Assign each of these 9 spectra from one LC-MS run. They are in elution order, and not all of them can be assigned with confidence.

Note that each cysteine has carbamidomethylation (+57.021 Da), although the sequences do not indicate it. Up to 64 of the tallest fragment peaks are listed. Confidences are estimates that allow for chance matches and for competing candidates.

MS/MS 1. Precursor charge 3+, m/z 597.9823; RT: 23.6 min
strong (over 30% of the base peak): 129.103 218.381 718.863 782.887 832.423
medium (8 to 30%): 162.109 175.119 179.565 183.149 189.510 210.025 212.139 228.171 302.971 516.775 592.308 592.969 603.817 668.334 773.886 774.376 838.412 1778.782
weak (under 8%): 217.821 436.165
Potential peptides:
#1 KVQTESSTGSVGSNRVR 90%
Cleavages seen: 6 of 16; Stretches of unproven order: S6-V16
Annotation: y1 (175.119), b2 (228.171), prec-17(3+) (592.308), y12(2+) (603.817), y13(2+) (668.334), y14(2+) (718.863), y15-18(2+) (773.886), y15-17(2+) (774.376), y15(2+) (782.887), y16(2+) (832.423)

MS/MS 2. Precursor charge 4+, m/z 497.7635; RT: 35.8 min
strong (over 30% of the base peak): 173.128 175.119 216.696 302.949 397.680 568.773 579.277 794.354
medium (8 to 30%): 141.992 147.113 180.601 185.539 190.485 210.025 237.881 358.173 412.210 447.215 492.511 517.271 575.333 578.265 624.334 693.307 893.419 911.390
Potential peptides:
#1 KKVLAQYYTVTDEHHR 90%
Cleavages seen: 4 of 15; Stretches of unproven order: K1-T9, D12-H15
Annotation: y1 (175.119), y6(2+) (397.680), y7(2+) (447.215), y5 (693.307), y6 (794.354), y7 (893.419)

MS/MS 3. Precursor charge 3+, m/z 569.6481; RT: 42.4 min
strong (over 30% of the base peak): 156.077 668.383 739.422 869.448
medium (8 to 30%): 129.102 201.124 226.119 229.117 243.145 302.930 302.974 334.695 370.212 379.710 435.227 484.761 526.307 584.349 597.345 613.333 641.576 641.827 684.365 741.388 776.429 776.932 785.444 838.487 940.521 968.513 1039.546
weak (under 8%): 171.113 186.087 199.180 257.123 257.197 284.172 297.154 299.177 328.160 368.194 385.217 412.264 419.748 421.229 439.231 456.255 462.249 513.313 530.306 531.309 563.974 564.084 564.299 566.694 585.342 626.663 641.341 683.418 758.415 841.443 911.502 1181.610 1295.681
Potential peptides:
#1 DLDRIAGQVAAANKKH 99%
Cleavages seen: 13 of 15; Stretches of unproven order: D3-I5
Annotation: y1 (156.077), int(VA) (171.113), int(GQ) (186.087), a2 (201.124), b2 (229.117), int(NK) (243.145), int(AGQ) (257.123), int(KK) (257.197), y2 (284.172), y5(2+) (299.177), int(AAAN) (328.160), y6(2+) (334.695), y7(2+) (370.212), int(LDR) (385.217), y3 (412.264), y8(2+) (419.748), b8(2+) (435.227), int(DRIA) (456.255), b9(2+) (484.761), y4 (526.307), y15(3+) (531.309), prec-17(3+) (563.974), y5 (597.345), b5 (613.333), y6 (668.383), b6 (684.365), y7 (739.422), b7 (741.388), b15(2+) (776.429), b15(2+) M+1 (776.932), y8 (838.487), b8 (869.448), a9 (940.521), b9 (968.513), b10 (1039.546), b12 (1181.610), b13 (1295.681)

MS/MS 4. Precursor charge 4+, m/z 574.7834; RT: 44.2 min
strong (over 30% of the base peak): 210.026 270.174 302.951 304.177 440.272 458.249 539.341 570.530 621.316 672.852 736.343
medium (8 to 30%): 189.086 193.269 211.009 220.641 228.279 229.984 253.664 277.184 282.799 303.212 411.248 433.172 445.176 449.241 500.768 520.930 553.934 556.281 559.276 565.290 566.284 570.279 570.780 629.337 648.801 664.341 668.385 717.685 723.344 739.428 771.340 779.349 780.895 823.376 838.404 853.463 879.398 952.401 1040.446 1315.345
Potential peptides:
#1 RFPGYDSESKEFNAEVHRK 99%
Cleavages seen: 15 of 18; Stretches of unproven order: R1-F2, P3-G4, R18-K19
Annotation: y3(2+) (220.641), y4(2+) (270.174), y2 (303.212), b2 (304.177), int(PGYD) (433.172), y3 (440.272), b4 (458.249), y8(2+) (500.768), y13(3+) (520.930), y4 (539.341), y9-18(2+) (556.281), y14(3+) (559.276), y9(2+) (565.290), prec-18(4+) (570.279), prec-17(4+) (570.530), prec-17(4+) M+1 (570.780), b5 (621.316), y10(2+) (629.337), b11(2+) (648.801), y11-17(2+) (664.341), y5 (668.385), y11(2+) (672.852), b6 (736.343), y6 (739.428), b13(2+) (779.349), y13(2+) (780.895), b7 (823.376), y14(2+) (838.404), y7 (853.463), b15(2+) (879.398), b8 (952.401)

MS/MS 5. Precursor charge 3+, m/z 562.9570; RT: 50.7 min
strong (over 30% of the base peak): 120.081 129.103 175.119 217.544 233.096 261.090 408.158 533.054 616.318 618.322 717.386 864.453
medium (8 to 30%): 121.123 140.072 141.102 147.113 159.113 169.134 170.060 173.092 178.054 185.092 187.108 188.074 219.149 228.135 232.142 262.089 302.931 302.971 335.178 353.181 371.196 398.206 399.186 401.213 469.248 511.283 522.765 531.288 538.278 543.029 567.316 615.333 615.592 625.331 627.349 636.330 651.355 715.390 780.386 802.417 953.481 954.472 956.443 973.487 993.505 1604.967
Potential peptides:
#1 QTSVLNAGNSVFNHAK 99%
Cleavages seen: 8 of 15; Stretches of unproven order: Q1-V4, L5-N6, G8-N9, N13-A15
Annotation: immonium F (120.081), y1-18 (129.103), y1 (147.113), b4-18 (398.206), b4-17 (399.186), y4 (469.248), b5-18 (511.283), y10(2+) (522.765), y5 (616.318), b6-18 (625.331), y12(2+) (636.330), y6 (715.390), y7 (802.417), b10-18 (954.472), y9 (973.487)

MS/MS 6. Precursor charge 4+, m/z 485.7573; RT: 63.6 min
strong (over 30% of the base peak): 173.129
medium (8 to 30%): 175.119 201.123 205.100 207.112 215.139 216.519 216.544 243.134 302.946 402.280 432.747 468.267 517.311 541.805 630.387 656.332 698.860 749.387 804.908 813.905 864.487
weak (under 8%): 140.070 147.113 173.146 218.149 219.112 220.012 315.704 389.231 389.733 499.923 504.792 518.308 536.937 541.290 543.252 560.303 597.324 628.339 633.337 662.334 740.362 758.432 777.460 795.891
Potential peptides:
#1 SIIETMEQHLKQFHAK 99%
Cleavages seen: 9 of 15; Stretches of unproven order: S1-I2, E7-Q8, H9-L10, K11-H14
Annotation: y1 (147.113), a2 (173.129), b2 (201.123), y2 (218.149), y4-17(2+) (243.134), y12(3+) (499.923), y8(2+) (504.792), int(KQFH) (541.290), y9-17(2+) (560.303), y10(2+) (633.337), y11(2+) (698.860), y12(2+) (749.387), y6 (758.432), y13-18(2+) (804.908), y13(2+) (813.905)
Likely co-fragmented peptide: EREQIKSLNNQFASFIDKVR [z=5] - y1 (175.119), y3 (402.280), y4 (517.311), b4 (543.252), b5 (656.332), y6 (777.460)

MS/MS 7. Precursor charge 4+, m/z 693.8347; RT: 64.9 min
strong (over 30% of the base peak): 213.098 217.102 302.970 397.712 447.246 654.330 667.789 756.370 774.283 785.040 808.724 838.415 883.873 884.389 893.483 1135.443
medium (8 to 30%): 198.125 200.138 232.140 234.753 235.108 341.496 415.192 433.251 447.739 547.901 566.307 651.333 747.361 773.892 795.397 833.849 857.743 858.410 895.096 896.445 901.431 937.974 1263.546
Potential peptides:
#1 NKVSHIDVITAEMAKDFVEDDTTHG 90%
Cleavages seen: 10 of 24; Stretches of unproven order: N1-H5, I6-D7, T10-M13, D16-V18, E19-D21, H24-G25
Annotation: y2 (213.098), b7(2+) (397.712), y4 (415.192), b8(2+) (447.246), b5 (566.307), y12(2+) (667.789), y7 (774.283), y16(2+) (883.873), b8 (893.483), y10 (1135.443), y11 (1263.546)

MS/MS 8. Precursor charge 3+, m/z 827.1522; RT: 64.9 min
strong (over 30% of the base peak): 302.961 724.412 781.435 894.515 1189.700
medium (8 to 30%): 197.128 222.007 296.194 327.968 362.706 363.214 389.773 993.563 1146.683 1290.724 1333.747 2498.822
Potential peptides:
#1 ATPTKAPAPVVLGSPVVLGPPVGQAR 60%
Annotation: int(PV) (197.128), int(PVV) (296.194), y7(2+) (362.706), y7 (724.412), y8 (781.435), y9 (894.515), b12 (1146.683), y12 (1189.700), b14 (1290.724), y14 (1333.747)

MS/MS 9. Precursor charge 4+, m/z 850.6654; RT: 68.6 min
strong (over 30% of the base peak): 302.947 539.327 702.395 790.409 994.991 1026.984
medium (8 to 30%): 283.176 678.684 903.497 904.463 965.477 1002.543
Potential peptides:
#1 FLKSGDAAIVDMVPGKPM(ox)CVESFSDYPPLGR 55%
Annotation: int(PGK) (283.176), y5 (539.327), y6 (702.395), b8 (790.409), b9 (903.497), y8 (904.463), b10 (1002.543), y18(2+) (1026.984)

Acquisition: The sample was prepared from Homo sapiens. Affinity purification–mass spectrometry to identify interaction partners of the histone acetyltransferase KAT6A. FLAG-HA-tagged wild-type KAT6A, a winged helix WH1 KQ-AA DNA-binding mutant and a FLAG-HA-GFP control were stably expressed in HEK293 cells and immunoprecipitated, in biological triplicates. Conditions of this sample: strain: HEK293; material: cells; extract: FLAG immunoprecipitation. Digestion was done with trypsin. Instrument: Q Exactive HF (fragmentation by HCD).